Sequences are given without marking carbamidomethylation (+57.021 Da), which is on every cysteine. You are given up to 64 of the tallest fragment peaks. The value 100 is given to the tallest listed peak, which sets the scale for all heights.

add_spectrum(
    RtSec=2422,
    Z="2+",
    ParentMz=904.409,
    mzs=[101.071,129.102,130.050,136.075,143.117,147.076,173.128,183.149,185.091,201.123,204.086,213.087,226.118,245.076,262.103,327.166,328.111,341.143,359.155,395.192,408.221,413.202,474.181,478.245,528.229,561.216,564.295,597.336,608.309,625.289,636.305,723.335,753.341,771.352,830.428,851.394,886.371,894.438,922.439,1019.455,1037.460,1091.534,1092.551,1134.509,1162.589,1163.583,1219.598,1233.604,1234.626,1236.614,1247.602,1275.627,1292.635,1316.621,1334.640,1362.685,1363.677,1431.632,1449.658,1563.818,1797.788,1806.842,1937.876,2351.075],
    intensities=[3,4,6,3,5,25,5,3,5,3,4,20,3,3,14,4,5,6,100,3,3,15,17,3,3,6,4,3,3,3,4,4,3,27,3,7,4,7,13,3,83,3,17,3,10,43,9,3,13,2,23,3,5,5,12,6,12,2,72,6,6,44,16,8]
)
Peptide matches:
  SRSFSASQADPLSDPDQ | confident
Modified residues: none; Matched intensity: 68%; Bond coverage: 12 of 16; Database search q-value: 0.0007; Organism: Homo sapiens; Neutral mass: 1806.803 Da; Order not shown by the fragments: S1-F4, S5-A6
Matched peaks: y3 = 359.155 | b10 = 1037.460 | b14 = 1449.658 | y7 = 771.352 | y1 = 147.076 | b12 = 1247.602 | DP internal = 213.087 | y4 = 474.181 | DPLS internal = 413.202 | y2 = 262.103 | b9 = 922.439 | b13 = 1334.640 | a12 = 1219.598 | a9 = 894.438 | b8 = 851.394 | y5 = 561.216 | y1-NH3 = 130.050 | y3-H2O = 341.143 | DPD internal = 328.111 | DP-CO internal = 185.091 | b13-H2O = 1316.621 | LS-CO internal = 173.128 | b6 = 636.305 | y8 = 886.371 | b7 = 723.335 | y2-NH3 = 245.076 | LS internal = 201.123 | imm. Q = 101.071 | b10-H2O = 1019.455 | b11 = 1134.509 | b4 = 478.245 | y7-H2O = 753.341 | b14-H2O = 1431.632

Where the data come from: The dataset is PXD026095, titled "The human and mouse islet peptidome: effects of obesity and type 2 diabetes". Organisms in this study: Homo sapiens and Mus musculus. Protease digestion: not performed. Mass spectrometer used: Q Exactive.